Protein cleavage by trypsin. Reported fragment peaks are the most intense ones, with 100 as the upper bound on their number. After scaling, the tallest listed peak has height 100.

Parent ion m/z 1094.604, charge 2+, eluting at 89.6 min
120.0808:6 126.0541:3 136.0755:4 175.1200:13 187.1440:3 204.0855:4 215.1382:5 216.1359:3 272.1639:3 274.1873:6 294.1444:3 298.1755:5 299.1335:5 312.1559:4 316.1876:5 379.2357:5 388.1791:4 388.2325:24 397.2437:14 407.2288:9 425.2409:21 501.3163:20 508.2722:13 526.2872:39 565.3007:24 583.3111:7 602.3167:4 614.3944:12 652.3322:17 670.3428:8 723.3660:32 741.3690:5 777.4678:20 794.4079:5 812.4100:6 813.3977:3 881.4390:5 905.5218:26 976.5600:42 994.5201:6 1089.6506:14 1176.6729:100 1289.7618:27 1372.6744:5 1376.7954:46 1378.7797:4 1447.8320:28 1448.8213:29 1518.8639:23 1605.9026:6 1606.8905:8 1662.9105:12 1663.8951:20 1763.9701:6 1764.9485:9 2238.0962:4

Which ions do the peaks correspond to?
1176.6729  y10
1376.7954  y12
976.5600  y8
526.2872  b5
723.3660  b8-H2O
1447.8320  y13
1289.7618  y11
905.5218  y7
565.3007  b6-H2O
388.2325  y3
1518.8639  y14
425.2409  b4
777.4678  y6
501.3163  y4
652.3322  b7-H2O
1089.6506  y9
397.2437  a4
508.2722  b5-H2O
175.1200  y1
1662.9105  y16
614.3944  y5
407.2288  b4-H2O
670.3428  b7
583.3111  b6
812.4100  b9
1605.9026  y15
1763.9701  y17
274.1873  y2
994.5201  b11-H2O
794.4079  b9-H2O
881.4390  b10-H2O
215.1382  int(TI)
298.1755  int(TIT-H2O)
316.1876  int(TIT)
312.1559  b3
136.0755  Y immonium
187.1440  int(TI-CO)
294.1444  b3-H2O
272.1639  int(ITG)

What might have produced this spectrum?
#1 (pyro)-QVTITGSAASISLAQYLINVR (0.99)

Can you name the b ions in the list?
b3, b4, b5, b6, b7 and b9.

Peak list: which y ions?
y1, y2, y3, y4, y5, y6, y7, y8, y9, y10, y11, y12, y13, y14, y15, y16 and y17.

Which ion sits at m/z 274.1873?
The ion at m/z 274.1873 is y2, corresponding to the last 2 residues (VR), charge 1+.